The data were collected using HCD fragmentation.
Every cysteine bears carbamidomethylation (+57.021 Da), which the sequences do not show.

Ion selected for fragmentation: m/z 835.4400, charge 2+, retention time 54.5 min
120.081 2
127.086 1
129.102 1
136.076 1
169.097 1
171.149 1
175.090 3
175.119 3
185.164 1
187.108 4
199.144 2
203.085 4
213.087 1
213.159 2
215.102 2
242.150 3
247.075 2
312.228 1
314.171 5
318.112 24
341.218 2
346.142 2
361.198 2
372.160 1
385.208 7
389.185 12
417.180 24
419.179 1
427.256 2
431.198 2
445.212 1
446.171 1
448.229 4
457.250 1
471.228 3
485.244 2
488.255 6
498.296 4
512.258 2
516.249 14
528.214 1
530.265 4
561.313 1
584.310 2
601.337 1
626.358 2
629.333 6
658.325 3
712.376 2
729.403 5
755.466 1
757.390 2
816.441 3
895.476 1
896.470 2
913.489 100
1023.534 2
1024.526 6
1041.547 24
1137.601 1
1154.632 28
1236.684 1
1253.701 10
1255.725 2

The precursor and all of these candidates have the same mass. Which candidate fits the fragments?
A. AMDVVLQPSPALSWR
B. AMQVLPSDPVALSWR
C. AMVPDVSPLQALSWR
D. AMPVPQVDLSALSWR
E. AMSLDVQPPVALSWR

Candidate A. b and y ions with a match: 17 for A, 5 for B, 5 for C, 5 for D and 5 for E.

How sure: 99%
Fragment annotation: 169.097 (int(PA)); 171.149 (int(VV-28)); 175.090 (a2); 175.119 (y1); 185.164 (int(VL-28)); 187.108 (int(DV-28)); 199.144 (int(VV)); 203.085 (b2); 213.159 (int(VL)); 215.102 (int(DV)); 242.150 (int(LQ)); 247.075 (int(MD)); 312.228 (int(VVL)); 314.171 (int(DVV)); 318.112 (b3); 341.218 (int(VLQ)); 346.142 (int(MDV)); 361.198 (y2); 389.185 (a4); 417.180 (b4); 427.256 (int(DVVL)); 445.212 (int(MDVV)); 448.229 (y3); 457.250 (y8^2); 488.255 (a5); 516.249 (b5); 561.313 (y4); 601.337 (a6); 629.333 (b6); 712.376 (y6-17); 729.403 (y6); 757.390 (b7); 816.441 (y7); 895.476 (y8-18); 896.470 (y8-17); 913.489 (y8); 1023.534 (y9-18); 1024.526 (y9-17); 1041.547 (y9); 1137.601 (y10-17); 1154.632 (y10); 1236.684 (y11-17); 1253.701 (y11)